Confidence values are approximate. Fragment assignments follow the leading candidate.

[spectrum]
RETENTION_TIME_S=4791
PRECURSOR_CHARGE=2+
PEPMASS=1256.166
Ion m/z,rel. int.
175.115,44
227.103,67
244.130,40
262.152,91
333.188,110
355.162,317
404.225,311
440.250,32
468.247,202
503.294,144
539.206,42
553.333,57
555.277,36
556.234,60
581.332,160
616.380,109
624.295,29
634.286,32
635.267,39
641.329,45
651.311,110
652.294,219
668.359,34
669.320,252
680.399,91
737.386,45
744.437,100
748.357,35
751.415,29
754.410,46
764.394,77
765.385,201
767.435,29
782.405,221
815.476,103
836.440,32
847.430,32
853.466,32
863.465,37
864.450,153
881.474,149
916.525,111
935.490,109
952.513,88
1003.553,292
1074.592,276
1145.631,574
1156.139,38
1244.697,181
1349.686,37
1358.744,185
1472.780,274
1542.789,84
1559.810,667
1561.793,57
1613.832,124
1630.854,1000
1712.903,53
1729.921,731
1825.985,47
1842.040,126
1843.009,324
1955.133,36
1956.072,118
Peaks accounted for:
262.152: y2 +SR
333.188: y3 +A
404.225: y4 +A
503.294: y5 +V
616.380: y6 +L
744.437: y7 +Q
815.476: y8 +A
916.525: y9 +T
1003.553: y10 +S
1074.592: y11 +A
1145.631: y12 +A
1244.697: y13 +V
1358.744: y14 +N
1472.780: y15 +N
1559.810: y16 +S
1630.854: y17 +A
1729.921: y18 +V
1843.009: y19 +I
1956.072: y20 +L
556.234: b5
669.320: b6 +L
782.405: b7 +I
881.474: b8 +V
952.513: b9 +A
1542.789: y16-NH3
1613.832: y17-NH3
1712.903: y18-NH3
1825.985: y19-NH3
539.206: b5-NH3
651.311: b6-H2O
652.294: b6-NH3
764.394: b7-H2O
765.385: b7-NH3
863.465: b8-H2O
864.450: b8-NH3
935.490: b9-NH3
641.329: a6
754.410: a7
227.103: int. PE
355.162: int. PEQ
468.247: int. PEQL
581.332: int. PEQLI
680.399: int. PEQLIV
First choice: NSPEQLIVASNNVAASTAQLVAASR
Confidence: very high
Modified residues: none
Elemental formula: C105H179N33O38
Calculated mass: 2510.3089 Da
Cleavages seen: 19 of 24
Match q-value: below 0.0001
Species: Sordaria macrospora

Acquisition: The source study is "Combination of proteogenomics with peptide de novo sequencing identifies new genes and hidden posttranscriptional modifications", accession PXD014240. The sample analysed here came from Sordaria macrospora. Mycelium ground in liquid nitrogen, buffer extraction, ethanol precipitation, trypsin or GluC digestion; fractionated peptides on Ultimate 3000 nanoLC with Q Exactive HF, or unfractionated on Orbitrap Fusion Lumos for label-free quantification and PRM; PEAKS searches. Sample conditions: strain: R19027 (wild type); genotype: wild type; genome: PRJNA391581; material: mycelium; time: 7 days; medium: BMM liquid medium; method: trypsin digestion, pH 8. The digesting enzyme was trypsin.